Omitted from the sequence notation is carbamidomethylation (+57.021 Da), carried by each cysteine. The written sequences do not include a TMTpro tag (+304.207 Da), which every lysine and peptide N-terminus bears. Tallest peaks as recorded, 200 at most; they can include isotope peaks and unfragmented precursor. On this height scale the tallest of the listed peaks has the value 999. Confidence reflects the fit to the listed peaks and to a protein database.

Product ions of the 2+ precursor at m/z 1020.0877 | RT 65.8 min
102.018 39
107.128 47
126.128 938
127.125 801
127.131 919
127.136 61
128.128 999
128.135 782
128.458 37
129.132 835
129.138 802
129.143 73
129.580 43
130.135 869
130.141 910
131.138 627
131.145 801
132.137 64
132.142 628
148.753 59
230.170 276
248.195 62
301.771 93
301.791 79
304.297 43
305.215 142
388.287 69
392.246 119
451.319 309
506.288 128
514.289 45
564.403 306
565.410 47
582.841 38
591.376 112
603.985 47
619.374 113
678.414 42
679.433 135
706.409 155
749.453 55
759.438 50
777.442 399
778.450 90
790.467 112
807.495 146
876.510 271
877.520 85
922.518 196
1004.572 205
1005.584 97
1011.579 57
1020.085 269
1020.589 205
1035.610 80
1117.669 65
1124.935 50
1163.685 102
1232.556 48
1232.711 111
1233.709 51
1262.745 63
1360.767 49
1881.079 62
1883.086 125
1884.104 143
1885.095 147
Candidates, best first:
  SNLSAVQIDQDLK | firm, 99%
PTMs: only the fixed ones
Chemical formula: C76[13C]14H153N19[15N]4O29
Monoisotopic mass: 2038.1556 Da
Mass error: +2.6 ppm
Cleavages seen: 12 of 12
Order not shown by the fragments: none
Fragment matches: 128.13: reporter ion | 126.13: reporter ion | 127.13: reporter ion | 130.14: reporter ion | 130.14: reporter ion | 129.13: reporter ion | 129.14: reporter ion | 127.13: reporter ion | 131.15: reporter ion | 128.14: reporter ion | 132.14: reporter ion | 131.14: reporter ion | 777.44: b5 | 451.32: y1 | 564.40: y2 | 876.51: b6 | 1020.09: parent^2 | 1020.59: parent^2 iso1 | 1004.57: b7 | 922.52: y5 | 706.41: b4 | 807.50: y4 | 305.22: whole tag | 679.43: y3 | 506.29: b2 | 392.25: b1 | 619.37: b3 | 790.47: y4-NH3 | 591.38: a3 | 778.45: b5 iso1 | 877.52: b6 iso1 | 1035.61: y6 | 129.14: reporter ion | 1117.67: b8 | 132.14: reporter ion | 1262.75: y8 | 127.14: reporter ion | 1011.58: parent-NH3^2 | 749.45: a5 | 759.44: b5-H2O | 565.41: y2 iso1 | 678.41: a4

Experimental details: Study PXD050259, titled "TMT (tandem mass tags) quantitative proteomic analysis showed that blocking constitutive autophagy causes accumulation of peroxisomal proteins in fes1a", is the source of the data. Sampled organism(s): Arabidopsis thaliana. Sample details: material: seedlings; medium: MS solid medium. Protease used: trypsin. How were the spectra acquired? On Q Exactive HF, using HCD.